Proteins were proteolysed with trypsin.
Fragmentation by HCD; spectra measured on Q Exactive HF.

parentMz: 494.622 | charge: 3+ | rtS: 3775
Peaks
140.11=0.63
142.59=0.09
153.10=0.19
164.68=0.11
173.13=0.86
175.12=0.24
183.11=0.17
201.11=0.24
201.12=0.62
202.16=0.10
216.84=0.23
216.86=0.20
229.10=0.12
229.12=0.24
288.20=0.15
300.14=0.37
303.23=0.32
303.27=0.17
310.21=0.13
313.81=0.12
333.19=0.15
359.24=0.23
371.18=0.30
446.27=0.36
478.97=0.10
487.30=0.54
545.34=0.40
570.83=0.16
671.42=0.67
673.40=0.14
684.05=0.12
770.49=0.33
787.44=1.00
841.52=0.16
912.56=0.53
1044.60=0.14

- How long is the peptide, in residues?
  13 residues long.

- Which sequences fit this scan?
  EVIPMAAVK[Propionyl]QALR
ID confidence: 90%

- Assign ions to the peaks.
  175.12 is y1; 201.12 is a2; 229.12 is b2; 288.20 is y2; 300.14 is PMA internal; 359.24 is y3; 371.18 is PMAA internal; 487.30 is y4; 570.83 is y10++; 671.42 is y5; 770.49 is y6; 841.52 is y7; 912.56 is y8

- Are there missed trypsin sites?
  Zero.

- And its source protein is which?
  Bcl-2-like protein 1 (BCL2L1, Q07817), residues 79 to 91.